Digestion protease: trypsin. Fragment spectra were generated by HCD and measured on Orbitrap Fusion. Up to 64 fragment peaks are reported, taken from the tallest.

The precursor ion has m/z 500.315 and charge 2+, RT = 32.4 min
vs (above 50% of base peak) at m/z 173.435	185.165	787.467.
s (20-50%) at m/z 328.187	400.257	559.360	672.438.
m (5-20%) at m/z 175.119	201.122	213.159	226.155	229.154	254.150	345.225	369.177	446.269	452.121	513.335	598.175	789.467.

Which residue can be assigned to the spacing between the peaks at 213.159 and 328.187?
With a residue mass of 115.027, aspartate (D) matches the gap of 115.028.

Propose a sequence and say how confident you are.
1. LVDIITLGR (confidence 99%)

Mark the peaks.
ion	m/z
y1	175.12
y3	345.23
y4	446.27
y5	559.36
y6	672.44
y7	787.47
b2	213.16
b3	328.19
a2	185.17

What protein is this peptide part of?
Methyltransferase (CD630_35470, Q181E5), residues 174 to 182.

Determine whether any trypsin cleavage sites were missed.
None present.

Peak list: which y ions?
y1, y3, y4, y5, y6 and y7.